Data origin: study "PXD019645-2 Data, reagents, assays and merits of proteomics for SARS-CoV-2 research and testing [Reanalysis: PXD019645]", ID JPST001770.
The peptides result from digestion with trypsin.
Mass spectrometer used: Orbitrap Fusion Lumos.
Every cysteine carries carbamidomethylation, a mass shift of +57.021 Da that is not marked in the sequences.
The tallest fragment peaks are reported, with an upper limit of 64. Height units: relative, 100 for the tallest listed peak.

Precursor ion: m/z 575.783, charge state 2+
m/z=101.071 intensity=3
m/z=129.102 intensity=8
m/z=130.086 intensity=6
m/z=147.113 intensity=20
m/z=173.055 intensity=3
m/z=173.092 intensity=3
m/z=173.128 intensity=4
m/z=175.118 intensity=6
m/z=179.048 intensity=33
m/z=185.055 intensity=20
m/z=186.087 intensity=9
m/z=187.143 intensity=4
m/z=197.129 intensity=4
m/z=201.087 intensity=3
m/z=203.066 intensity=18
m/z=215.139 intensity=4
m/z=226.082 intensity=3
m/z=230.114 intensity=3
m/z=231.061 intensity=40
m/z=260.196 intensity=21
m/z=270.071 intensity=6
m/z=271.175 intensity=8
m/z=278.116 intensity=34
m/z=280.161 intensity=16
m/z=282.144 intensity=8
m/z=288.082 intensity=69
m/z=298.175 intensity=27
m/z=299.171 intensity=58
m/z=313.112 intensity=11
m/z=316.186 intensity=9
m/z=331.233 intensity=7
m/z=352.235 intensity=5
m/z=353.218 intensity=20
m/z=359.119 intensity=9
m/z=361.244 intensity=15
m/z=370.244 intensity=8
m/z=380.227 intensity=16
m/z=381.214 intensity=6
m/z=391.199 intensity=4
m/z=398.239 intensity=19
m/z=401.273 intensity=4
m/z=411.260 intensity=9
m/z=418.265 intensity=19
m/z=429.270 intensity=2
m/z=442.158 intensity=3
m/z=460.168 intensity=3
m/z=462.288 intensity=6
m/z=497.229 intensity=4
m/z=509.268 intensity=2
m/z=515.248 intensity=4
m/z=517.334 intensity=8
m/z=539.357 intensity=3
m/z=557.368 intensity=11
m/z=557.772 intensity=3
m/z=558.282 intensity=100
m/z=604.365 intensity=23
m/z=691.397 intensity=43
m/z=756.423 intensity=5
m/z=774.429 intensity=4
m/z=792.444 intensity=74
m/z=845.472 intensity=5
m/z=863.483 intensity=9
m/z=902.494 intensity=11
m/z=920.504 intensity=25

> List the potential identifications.
DDGATSSVSALK
Est. probability: 99%
Alternative assignments: none close

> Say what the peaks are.
129.102,y1-H2O
130.086,y1-NH3
147.113,y1
173.055,int(DG)
173.092,int(AT)
203.066,a2
230.114,int(GAT)
231.061,b2
260.196,y2
270.071,b3-H2O
288.082,b3
331.233,y3
359.119,b4
418.265,y4
442.158,b5-H2O
460.168,b5
509.268,y11-H2O++
517.334,y5
604.365,y6
691.397,y7
774.429,y8-H2O
792.444,y8
845.472,y9-H2O
863.483,y9
902.494,y10-H2O
920.504,y10

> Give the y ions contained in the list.
y1, y2, y3, y4, y5, y6, y7, y8, y9 and y10.

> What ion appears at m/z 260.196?
m/z 260.196, ion y2, the last 2 residues (LK), charge 1+.

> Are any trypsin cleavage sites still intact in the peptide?
The peptide contains none.